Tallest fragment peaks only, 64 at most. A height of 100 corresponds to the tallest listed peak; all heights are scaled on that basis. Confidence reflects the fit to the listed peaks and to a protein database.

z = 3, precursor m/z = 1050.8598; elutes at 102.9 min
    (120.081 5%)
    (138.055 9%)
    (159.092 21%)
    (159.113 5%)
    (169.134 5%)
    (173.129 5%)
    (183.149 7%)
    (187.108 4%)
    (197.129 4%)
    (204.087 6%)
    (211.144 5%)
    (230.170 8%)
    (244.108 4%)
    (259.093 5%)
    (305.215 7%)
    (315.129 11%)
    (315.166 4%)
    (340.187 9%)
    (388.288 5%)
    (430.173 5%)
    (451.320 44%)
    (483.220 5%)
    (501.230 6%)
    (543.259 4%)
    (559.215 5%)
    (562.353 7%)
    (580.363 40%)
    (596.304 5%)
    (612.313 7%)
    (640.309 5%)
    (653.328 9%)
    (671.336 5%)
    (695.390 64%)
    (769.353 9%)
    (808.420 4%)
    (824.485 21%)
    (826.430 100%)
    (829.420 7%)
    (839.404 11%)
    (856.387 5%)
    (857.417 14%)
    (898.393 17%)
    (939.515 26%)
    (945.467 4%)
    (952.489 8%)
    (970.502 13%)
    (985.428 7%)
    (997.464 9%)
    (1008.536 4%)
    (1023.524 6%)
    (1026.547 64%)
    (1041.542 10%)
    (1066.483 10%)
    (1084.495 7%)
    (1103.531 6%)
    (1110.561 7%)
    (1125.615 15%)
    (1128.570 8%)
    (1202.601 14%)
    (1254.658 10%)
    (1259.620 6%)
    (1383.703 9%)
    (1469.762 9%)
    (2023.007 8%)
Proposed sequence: SVQGELGWIASPLEGGWEEVSIMDEK[+304.2071] (99%)
Modifications: a TMTpro tag on K26
Calculated monoisotopic mass: 3149.5552 Da
Bonds covered: 17 of 25
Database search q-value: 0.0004
From protein: receptor protein-tyrosine kinase (Epha4, D3ZZK3)
Protein's organism: Rattus norvegicus
Residues whose order the peaks leave open: S1-V2, G4-E5, L6-G7, P12-W17
Annotated peaks: 826.430 y(4), 695.390 y(3), 1026.547 y(6), 451.320 y(1), 580.363 y(2), 939.515 y(5), 159.092 imm W, 1125.615 y(7), 857.417 b(8), 970.502 b(9), 839.404 b(8)-H2O, 315.129 int. QGE, 1254.658 y(8), 1041.542 b(10), 340.187 int. PLE, 653.328 b(7)-H2O, 1383.703 y(9), 1128.570 b(11), 952.489 b(9)-H2O, 2023.007 y(15), 829.420 a(8), 562.353 y(2)-H2O, 183.149 int. PL-CO, 1110.561 b(11)-H2O, 305.215 cleaved tag, 501.230 b(5), 1023.524 b(10)-H2O, 259.093 int. EE, 483.220 b(5)-H2O, 640.309 int. PLEGGW, 671.336 b(7), 211.144 int. PL, 596.304 b(6)-H2O, 159.113 a(2), 430.173 int. EGGW, 808.420 y(4)-H2O, 244.108 int. GW, 315.166 b(3), 187.108 b(2), 1008.536 y(6)-H2O

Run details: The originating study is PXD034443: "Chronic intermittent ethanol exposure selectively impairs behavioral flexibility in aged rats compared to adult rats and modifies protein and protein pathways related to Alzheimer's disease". Source organism: Rattus norvegicus. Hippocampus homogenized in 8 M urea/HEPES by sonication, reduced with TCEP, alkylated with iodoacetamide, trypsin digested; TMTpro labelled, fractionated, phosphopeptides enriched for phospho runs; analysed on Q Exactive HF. Recorded for this sample: material: hippocampus; time: young adult (8 weeks old at start); tmt mix: ethanol gavage and water gavage rats; fraction: 16. Proteolysis: trypsin. The data come from Q Exactive HF.